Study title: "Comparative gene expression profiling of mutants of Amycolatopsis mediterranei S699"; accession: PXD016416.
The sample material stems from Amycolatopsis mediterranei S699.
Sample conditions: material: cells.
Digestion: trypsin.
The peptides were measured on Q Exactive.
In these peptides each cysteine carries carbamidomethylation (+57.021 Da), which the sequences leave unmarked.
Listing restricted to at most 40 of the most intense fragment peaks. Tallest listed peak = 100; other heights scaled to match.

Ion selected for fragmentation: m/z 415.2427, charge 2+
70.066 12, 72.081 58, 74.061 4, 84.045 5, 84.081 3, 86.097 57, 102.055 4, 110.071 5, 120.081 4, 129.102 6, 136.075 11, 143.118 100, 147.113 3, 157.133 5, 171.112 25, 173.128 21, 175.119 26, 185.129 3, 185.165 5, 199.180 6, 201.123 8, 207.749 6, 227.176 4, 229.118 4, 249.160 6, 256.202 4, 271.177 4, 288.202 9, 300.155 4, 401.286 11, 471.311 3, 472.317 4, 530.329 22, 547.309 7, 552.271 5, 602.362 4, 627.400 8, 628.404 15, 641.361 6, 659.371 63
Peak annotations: 175.12 y1 +R, 288.20 y2 +L, 401.29 y3 +L, 530.33 y4 +E, 659.37 y5 +E, 171.11 b2 +AV, 300.16 b3 +E, 271.18 y2-NH3, 641.36 y5-H2O, 143.12 a2, 199.18 internal LL-CO, 201.12 internal VE-CO, 227.18 internal LL, 229.12 internal VE, 72.08 immonium V, 84.05 immonium E-H2O, 86.10 immonium L/I, 102.06 immonium E
Candidates:
1. AVEELLR [0.99]
PTMs: none
Elemental formula: C36H64N10O12
Theoretical neutral mass: 828.4705 Da
Mass error: +0.4 ppm
Cleavages seen: 5 of 6
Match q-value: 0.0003
Observed mass: 828.471 Da